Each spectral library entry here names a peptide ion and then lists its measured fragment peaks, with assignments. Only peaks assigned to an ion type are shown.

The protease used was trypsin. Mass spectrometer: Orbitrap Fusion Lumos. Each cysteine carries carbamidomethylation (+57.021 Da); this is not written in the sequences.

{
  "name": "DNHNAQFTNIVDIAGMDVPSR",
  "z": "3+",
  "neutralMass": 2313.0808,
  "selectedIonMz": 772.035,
  "mass_to_charge": [175.118, 185.091, 200.139, 201.122, 228.133, 229.117, 304.095, 328.186, 342.177, 359.204, 363.169, 367.137, 375.135, 458.272, 481.179, 552.216, 573.300, 663.251, 680.276, 704.338, 761.362, 810.323, 827.345, 832.399, 910.386, 928.401, 945.483, 1014.448, 1024.429, 1025.418, 1042.439, 1060.512, 1127.522, 1155.525, 1159.581, 1254.601, 1369.627],
  "y": [8, 4, 4, 6, 4, 3, 4, 6, 20, 35, 3, 7, 4, 85, 14, 21, 19, 7, 41, 11, 100, 9, 29, 78, 29, 18, 31, 3, 24, 19, 76, 73, 3, 50, 21, 3, 16],
  "ion": ["y1", "int(PS)", "int(NI-CO)", "int(DI-CO)", "int(NI)", "int(DI)", "int(GMD)", "int(IVD)", "y3-NH3", "y3", "int(FTN)", "b3", "int(AGMD)", "y4", "b4", "b5", "y5", "b6-NH3", "b6", "y6", "y7", "b7-NH3", "b7", "y8", "b8-H2O", "b8", "y9", "a9", "b9-H2O", "b9-NH3", "b9", "y10", "a10", "b10", "y11", "b11", "b12"]
}
Confidence: 99%